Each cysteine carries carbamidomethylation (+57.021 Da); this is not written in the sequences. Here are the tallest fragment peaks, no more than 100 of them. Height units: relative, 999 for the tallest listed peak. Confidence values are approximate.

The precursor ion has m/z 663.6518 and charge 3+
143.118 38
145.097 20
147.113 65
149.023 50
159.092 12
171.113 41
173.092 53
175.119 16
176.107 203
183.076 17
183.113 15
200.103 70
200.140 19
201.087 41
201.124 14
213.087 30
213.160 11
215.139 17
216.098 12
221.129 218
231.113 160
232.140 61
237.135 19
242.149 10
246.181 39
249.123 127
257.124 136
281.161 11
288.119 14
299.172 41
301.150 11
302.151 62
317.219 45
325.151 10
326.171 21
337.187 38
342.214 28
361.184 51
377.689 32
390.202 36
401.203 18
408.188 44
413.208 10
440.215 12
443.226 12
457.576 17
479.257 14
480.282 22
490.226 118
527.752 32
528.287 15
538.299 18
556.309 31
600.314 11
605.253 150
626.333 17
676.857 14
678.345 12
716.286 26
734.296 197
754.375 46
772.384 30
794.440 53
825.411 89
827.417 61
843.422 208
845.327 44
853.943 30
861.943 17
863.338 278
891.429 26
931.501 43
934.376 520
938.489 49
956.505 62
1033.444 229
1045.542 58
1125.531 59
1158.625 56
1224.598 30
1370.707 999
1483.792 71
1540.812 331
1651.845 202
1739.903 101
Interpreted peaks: y1 +R = 175.12 | y2 +G = 232.14 | y3 +E = 361.18 | y4 +E = 490.23 | y5 +D = 605.25 | y6 +E = 734.30 | y7 +E = 863.34 | y8 +A = 934.38 | y9 +V = 1033.44 | b4 = 443.23 | b5 +I = 556.31 | b7 +SE = 772.38 | b8 +A = 843.42 | b9 +I = 956.51 | y6-H2O = 716.29 | y7-H2O = 845.33 | b3-NH3 = 325.15 | b5-H2O = 538.30 | b7-H2O = 754.38 | b8-H2O = 825.41 | b9-H2O = 938.49 | a2 = 200.14 | internal-SEA = 288.12 | internal-ISEA = 401.20
Top hit: QVNTISEAIVAEEDEEGR (confidence 99%)
Mods: none
Theoretical neutral mass: 1987.9334 Da
Bonds covered: 13 of 17
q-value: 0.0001
Neutral mass: 1987.934 Da
Order not fixed by the main ion series: Q1-T4, S6-E7

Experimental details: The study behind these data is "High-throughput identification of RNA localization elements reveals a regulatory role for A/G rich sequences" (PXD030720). The sample comes from Mus musculus. Desthiobiotinylated in vitro transcribed RNA probes on streptavidin beads incubated with differentiated CAD or N2a cell lysate; eluates TCA-precipitated, microwave-assisted trypsin digestion; nanoAcquity UPLC with Q Exactive, HCD; MaxQuant label-free. Sample conditions: material: RNA pull-down eluate from differentiated neuronal cell lysate; extract: desthiobiotinylated RNA affinity purification. Protein cleavage by trypsin. Measurements were performed with Q Exactive HF as the instrument. Where isotope peaks gave a fragment's charge, it was converted to its singly charged m/z.